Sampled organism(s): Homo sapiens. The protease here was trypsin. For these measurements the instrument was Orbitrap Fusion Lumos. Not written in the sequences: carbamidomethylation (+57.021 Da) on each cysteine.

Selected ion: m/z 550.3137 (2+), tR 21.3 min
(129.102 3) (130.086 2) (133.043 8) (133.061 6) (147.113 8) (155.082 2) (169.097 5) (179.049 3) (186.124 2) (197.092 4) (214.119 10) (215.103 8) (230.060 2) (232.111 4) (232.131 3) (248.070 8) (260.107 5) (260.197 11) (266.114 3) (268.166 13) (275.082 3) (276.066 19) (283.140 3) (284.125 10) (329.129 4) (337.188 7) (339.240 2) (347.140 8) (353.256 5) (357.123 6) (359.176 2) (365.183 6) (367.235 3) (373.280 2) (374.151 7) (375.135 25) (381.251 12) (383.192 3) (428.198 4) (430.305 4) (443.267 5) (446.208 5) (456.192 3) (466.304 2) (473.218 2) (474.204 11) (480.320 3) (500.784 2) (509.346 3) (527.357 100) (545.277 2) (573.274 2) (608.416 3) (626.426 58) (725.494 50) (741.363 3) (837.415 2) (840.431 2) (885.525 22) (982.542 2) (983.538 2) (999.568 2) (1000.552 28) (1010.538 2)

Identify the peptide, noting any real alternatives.
VN[Deamidated]CVVPGIIK (high)

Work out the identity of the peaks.
129.102 [y1-H2O], 130.086 [y1-NH3], 133.043 [imm. C(cam)], 147.113 [y1], 155.082 [int PG], 197.092 [b2-H2O], 215.103 [b2], 232.111 [int CV-CO], 248.070 [int N[Deamidated]C-CO], 260.107 [int CV], 260.197 [y2], 268.166 [int PGI], 276.066 [int N[Deamidated]C], 347.140 [a3], 357.123 [b3-H2O], 359.176 [int CVV], 367.235 [int VPGI], 373.280 [y3], 375.135 [b3], 381.251 [int PGII], 430.305 [y4], 443.267 [y8²⁺], 446.208 [a4], 456.192 [b4-H2O], 474.204 [b4], 500.784 [y9²⁺], 527.357 [y5], 545.277 [a5], 573.274 [b5], 626.426 [y6], 725.494 [y7], 840.431 [b8], 885.525 [y8], 1000.552 [y9]